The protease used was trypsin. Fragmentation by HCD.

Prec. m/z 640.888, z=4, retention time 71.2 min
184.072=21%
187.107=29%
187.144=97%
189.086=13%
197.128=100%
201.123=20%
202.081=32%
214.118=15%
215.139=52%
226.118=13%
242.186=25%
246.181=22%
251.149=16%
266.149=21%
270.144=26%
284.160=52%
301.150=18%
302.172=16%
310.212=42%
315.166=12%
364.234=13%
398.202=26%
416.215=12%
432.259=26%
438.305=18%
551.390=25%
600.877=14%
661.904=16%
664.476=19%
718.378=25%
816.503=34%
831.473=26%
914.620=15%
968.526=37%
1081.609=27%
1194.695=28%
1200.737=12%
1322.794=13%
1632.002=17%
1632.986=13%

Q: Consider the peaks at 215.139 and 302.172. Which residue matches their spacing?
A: The spacing of 87.033 matches serine (S), whose residue mass is 87.032.

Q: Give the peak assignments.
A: y2 (246.181) | y3 (432.259) | y6 (718.378) | y7 (831.473) | y8 (968.526) | y9 (1081.609) | y10 (1194.695) | y11 (1322.794) | y11++ (661.904) | y14 (1632.002) | y14++ (816.503) | b2 (215.139) | b3 (302.172) | b2-H2O (197.128) | b3-H2O (284.160) | a2 (187.144) | internal NS-H2O (184.072) | internal SV (187.107) | internal TS (189.086) | internal SL (201.123) | internal NS (202.081) | internal VN (214.118) | internal LK (242.186) | internal LH (251.149) | internal SVN (301.150) | internal LPV (310.212) | internal NSL (315.166) | internal LLH (364.234) | internal NSLT (416.215) | internal PVLK (438.305) | internal PVLKL (551.390) | internal PVLKLL (664.476)

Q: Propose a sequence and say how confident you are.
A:
1. ITSVNSLTLPVLKLLHLSAQWVK	99%

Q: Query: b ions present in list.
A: b2 and b3.

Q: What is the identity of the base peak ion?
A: Assignment for m/z 197.128: b2-H2O, i.e. the first 2 residues (IT), charge 1+ after loss of water.